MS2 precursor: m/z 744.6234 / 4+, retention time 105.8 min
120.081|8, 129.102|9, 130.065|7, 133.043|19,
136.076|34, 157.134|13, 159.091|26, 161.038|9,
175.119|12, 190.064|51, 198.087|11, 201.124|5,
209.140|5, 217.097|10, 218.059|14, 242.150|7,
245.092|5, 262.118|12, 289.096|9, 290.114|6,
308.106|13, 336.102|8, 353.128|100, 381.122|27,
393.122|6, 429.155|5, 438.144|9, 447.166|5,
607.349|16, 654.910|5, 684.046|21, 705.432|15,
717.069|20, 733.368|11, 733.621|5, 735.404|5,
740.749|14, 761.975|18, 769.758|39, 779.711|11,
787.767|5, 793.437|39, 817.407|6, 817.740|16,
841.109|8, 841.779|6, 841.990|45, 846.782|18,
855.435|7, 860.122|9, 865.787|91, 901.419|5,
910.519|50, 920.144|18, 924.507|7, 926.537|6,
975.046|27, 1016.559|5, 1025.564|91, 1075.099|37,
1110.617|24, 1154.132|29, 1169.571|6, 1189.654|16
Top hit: (+57.02)-C(+57.02)YGC(+57.02)ASAVTEHC(+57.02)ITLLRALATNPALR
Estimated confidence: medium, 75%
Other contenders: none of these - very low, 25%
Identified fragments:
Imm-C(cam) 133.04
Imm-Y 136.08
y1 175.12
a1 190.06
VT internal 201.12
b1 218.06
GC(+57.02)A internal 289.10
a2 353.13
b2 381.12
b3 438.14
y16^3+ 607.35
y12^2+ 654.91
y18^3+ 684.05
y13^2+ 705.43
y19^3+ 717.07
y20^3+ 740.75
y14^2+ 761.98
y21^3+ 769.76
y22^3+ 793.44
y15^2+ 841.99
y23^3+ 846.78
y24^3+ 865.79
y16^2+ 910.52
y25^3+ 920.14
y9 926.54
y17^2+ 975.05
y18-H2O^2+ 1016.56
y18^2+ 1025.56
y19^2+ 1075.10
y20^2+ 1110.62
y21^2+ 1154.13
y22^2+ 1189.65

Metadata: Digestion: trypsin. Acquired on Orbitrap Exploris 480 with HCD.